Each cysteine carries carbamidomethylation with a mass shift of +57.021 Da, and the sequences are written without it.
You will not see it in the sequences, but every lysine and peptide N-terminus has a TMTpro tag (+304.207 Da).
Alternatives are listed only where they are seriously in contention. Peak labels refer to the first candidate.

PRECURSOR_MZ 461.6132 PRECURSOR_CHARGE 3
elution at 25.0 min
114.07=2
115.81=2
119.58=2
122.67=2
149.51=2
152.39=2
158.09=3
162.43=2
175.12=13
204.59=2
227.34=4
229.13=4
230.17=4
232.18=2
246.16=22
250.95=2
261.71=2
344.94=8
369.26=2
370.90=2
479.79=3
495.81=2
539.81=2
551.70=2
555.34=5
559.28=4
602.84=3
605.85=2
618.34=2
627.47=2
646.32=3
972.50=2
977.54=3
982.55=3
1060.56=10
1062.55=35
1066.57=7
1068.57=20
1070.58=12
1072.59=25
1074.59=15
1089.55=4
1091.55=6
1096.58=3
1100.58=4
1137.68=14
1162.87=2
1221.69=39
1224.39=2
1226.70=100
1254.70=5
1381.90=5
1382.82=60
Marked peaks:
175.12	y1
246.16	y2
559.28	y5
646.32	y6
369.26	b1++
1137.68	b5
158.09	y1-NH3
229.13	y2-NH3
495.81	b4-H2O++
1382.82	prec
Proposed peptides:
1) KSPSEAR (prob. 0.90)
Formula: C47[13C]14H105N13[15N]4O18 | Monoisotopic mass: 1381.8175 Da | Mass error: +0.2 ppm | Intensity explained: 26% | Bond coverage: 4 of 6 | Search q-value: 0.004 | Source protein: Microtubule-associated protein 1B (Map1b, P15205) | Location: 2064-2070 | Taxon: Rattus norvegicus | Neutral mass: 1381.818 Da

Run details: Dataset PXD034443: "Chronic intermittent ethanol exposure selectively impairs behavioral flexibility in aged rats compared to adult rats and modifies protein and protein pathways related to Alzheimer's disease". In terms of species, the sample is from Rattus norvegicus. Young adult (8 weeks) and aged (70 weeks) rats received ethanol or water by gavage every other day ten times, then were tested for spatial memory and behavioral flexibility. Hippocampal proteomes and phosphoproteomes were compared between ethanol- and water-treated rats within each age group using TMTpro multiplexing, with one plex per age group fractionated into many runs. The sample: material: hippocampus; time: young adult (8 weeks old at start); tmt mix: ethanol gavage and water gavage rats; fraction: 7. Proteolytic enzyme: trypsin. MS instrument: Q Exactive HF.